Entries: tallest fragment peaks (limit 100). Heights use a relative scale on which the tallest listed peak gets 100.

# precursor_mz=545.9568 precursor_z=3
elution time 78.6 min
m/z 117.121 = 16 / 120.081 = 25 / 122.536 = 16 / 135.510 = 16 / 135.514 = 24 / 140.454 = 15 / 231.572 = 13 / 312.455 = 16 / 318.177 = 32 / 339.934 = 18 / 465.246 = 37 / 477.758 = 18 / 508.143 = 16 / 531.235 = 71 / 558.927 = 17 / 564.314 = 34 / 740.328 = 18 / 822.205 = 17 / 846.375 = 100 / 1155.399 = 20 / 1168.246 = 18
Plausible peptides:
#1 GRGMELSDLIVFNGK: probable, 90%
Mods: none; Chemical formula: C71H118N20O22S; Calculated mass: 1634.8450 Da; Mass error: +2.2 ppm; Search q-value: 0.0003; Protein match: Soluble calcium-activated nucleotidase 1 (Cant1, Q8VCF1); Observed mass: 1634.849 Da
Peaks accounted for: 120.081 (imm. F) | 318.177 (y3+) | 465.246 (y4+) | 531.235 (b5+) | 564.314 (y5+) | 846.375 (b8+)

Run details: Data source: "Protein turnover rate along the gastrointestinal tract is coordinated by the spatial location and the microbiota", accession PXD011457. The sample originates from Mus musculus. Sample conditions: fraction: SAX fraction pH 3. Cleavage enzyme: trypsin. Acquired with HCD fragmentation.